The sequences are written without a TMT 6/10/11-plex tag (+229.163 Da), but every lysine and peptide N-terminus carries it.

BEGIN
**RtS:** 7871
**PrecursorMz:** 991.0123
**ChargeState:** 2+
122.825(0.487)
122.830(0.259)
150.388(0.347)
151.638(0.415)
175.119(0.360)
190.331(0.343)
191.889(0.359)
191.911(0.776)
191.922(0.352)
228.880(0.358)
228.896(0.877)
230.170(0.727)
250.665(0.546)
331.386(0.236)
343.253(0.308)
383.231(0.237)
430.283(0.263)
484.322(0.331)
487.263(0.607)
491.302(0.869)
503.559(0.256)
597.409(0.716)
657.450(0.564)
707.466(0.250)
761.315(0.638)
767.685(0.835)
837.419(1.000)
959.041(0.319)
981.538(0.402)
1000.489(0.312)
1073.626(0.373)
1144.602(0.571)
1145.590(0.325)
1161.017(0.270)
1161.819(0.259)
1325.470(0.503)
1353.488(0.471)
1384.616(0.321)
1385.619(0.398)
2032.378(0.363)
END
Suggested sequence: LSEYDYPGDDIPVLR
Assignment confidence: high
Modifications: only the fixed ones
Monoisotopic mass: 1980.0043 Da
Intensity explained: 31%
Bond coverage: 7 of 14
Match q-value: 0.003
Peptide ends: one end was not made by the enzyme
Residues whose order the peaks leave open: E3-D5, P7-D10, P12-L14
Interpreted peaks: [(175.119, "y1"), (484.322, "y4"), (597.409, "y5"), (981.538, "y9"), (1144.602, "y10"), (343.253, "b1"), (430.283, "b2"), (837.419, "b5"), (1000.489, "b6"), (1384.616, "b10"), (230.170, "whole tag"), (1385.619, "b10 13C")]

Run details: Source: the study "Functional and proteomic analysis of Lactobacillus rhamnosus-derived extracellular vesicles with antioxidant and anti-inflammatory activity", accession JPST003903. Material from Lacticaseibacillus rhamnosus was analysed. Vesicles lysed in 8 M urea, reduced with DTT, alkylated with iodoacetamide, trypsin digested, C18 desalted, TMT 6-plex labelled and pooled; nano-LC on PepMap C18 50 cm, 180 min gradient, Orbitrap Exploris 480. Sample conditions: strain: BS-Pro-8 (KCTC 15876BP); material: bacterial vesicles (extracellular vesicles and cell-derived vesicles, pooled); method: TMT 6-plex, nano-LC C18, Orbitrap Exploris 480; tmt channels: extracellular vesicles and cell-derived vesicles. The digesting enzyme was trypsin. Peptides were fragmented with HCD.